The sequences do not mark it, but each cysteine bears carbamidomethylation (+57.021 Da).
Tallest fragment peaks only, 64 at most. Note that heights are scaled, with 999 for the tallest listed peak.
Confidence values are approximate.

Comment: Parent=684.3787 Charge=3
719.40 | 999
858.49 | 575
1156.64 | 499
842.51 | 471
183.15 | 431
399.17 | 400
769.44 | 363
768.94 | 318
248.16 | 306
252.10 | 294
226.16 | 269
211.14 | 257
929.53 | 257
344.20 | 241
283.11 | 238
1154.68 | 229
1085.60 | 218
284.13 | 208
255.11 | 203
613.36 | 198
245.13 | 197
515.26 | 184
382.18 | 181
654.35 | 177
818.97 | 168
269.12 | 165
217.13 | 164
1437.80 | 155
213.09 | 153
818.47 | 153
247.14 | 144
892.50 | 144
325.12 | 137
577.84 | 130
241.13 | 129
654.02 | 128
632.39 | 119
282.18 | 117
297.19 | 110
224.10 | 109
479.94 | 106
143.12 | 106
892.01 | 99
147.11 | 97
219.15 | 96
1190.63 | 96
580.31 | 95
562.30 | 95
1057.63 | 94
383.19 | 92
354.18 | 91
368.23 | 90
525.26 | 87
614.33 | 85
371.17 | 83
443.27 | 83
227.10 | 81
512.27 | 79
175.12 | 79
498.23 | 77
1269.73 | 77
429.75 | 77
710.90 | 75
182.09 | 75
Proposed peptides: unidentified
Measured neutral mass: 2050.114 Da

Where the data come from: The sample originates from Sus scrofa domesticus. Sample conditions: material: decellularized heart extracellular matrix hydrogel. Protease used: trypsin. Tandem mass spectra were obtained on Q Exactive HF by means of HCD fragmentation.